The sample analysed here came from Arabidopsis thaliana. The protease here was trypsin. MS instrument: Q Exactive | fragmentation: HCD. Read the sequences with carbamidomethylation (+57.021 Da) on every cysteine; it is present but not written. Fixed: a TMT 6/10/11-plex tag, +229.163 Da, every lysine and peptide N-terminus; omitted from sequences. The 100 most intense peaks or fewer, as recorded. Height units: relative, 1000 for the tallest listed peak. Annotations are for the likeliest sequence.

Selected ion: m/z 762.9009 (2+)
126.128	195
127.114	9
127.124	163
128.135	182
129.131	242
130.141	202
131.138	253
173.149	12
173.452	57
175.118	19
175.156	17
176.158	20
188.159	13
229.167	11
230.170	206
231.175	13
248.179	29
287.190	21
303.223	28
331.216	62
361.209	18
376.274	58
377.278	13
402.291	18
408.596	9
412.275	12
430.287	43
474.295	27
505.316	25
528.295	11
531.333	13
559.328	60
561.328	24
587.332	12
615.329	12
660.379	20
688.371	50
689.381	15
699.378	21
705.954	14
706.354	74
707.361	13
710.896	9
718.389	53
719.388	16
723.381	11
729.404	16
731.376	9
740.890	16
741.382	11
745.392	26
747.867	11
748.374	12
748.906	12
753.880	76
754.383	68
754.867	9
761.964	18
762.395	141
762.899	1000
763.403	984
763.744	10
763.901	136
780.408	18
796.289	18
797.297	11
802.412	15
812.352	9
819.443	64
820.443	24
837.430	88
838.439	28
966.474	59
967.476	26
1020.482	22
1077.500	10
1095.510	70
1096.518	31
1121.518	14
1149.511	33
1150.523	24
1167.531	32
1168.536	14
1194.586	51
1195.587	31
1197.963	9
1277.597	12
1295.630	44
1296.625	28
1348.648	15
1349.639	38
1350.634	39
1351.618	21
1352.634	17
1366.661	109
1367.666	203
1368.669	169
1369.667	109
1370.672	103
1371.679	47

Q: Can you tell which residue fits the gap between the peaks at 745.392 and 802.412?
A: Observed difference: 57.020. Matching residue: glycine (G). Residue mass: 57.021.

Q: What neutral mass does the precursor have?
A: 1523.787 Da, obtained as 2 × (m/z − 1.00728).

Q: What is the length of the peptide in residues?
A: Residues: 9.

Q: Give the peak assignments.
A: y1 at 376.274, y2 at 505.316, y3 at 723.381, y4 at 780.408, y5 at 837.430, y6 at 966.474, y7 at 1095.510, y8 at 1194.586, b1 at 331.216, b2 at 430.287, b3 at 559.328, b4 at 688.371, b5 at 745.392, b6 at 802.412, b7 at 1020.482, b8 at 1149.511, y3-NH3 at 706.354, y4-H2O at 762.395, y7-H2O at 1077.500, b2-H2O at 412.275, a1 at 303.223, a2 at 402.291, a3 at 531.333, a4 at 660.379, prec 2+ at 762.899, intact tag at 230.170, reporter ion at 126.128, reporter ion at 127.124, reporter ion at 128.135, reporter ion at 129.131, reporter ion at 130.141, reporter ion at 131.138, intact tag iso1 at 231.175, y1 iso1 at 377.278, y3-NH3 iso1 at 707.361, prec 2+ iso1 at 763.403, prec 2+ iso2 at 763.901, y5 iso1 at 838.439, y6 iso1 at 967.476, y7 iso1 at 1096.518, b8 iso1 at 1150.523, y8 iso1 at 1195.587

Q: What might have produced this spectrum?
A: TVEEGGW[+31.9898]EK [0.90]

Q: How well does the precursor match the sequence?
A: The m/z calculates to 762.9009, so the error is -0.1 ppm.

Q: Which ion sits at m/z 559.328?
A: m/z 559.328 is assigned as b3, that is, the first 3 residues (TVE), charge 1+.

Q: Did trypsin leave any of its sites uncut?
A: There are none.